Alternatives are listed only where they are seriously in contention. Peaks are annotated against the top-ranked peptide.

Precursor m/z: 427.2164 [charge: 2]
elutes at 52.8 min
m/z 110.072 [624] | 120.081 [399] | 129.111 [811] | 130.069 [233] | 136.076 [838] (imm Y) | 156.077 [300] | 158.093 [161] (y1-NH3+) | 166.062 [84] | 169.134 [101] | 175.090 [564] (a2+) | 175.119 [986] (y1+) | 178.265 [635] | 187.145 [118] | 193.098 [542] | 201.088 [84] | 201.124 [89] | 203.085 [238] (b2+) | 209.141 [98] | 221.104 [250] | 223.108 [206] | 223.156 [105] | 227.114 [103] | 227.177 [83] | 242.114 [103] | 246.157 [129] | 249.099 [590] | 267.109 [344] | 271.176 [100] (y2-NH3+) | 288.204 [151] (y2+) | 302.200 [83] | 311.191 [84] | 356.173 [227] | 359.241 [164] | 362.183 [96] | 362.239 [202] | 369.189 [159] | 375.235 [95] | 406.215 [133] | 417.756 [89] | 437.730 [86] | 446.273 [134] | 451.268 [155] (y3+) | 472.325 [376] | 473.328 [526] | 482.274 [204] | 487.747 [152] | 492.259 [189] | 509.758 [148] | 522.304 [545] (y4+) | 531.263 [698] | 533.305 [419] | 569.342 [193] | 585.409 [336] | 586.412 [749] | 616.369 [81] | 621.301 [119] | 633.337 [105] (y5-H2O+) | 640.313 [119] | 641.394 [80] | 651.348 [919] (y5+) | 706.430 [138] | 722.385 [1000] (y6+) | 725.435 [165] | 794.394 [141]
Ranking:
1. MAEAYIR (confidence 0.99)
Calculated mass: 852.4164 Da; Share of listed intensity explained: 32%; Bonds covered: 6 of 6; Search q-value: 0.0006; From protein: Glutamate racemase (murI, Q2K7U2); Precursor neutral mass: 852.418 Da

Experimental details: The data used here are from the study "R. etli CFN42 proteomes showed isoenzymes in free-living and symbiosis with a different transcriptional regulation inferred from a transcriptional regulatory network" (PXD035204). The sample derives from Rhizobium etli CFN 42. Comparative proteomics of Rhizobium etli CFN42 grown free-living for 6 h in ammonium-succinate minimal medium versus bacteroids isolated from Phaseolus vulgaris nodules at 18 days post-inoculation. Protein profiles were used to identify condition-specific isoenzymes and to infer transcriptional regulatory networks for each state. The protease used was trypsin. The spectra come from LTQ, and fragmentation was by HCD.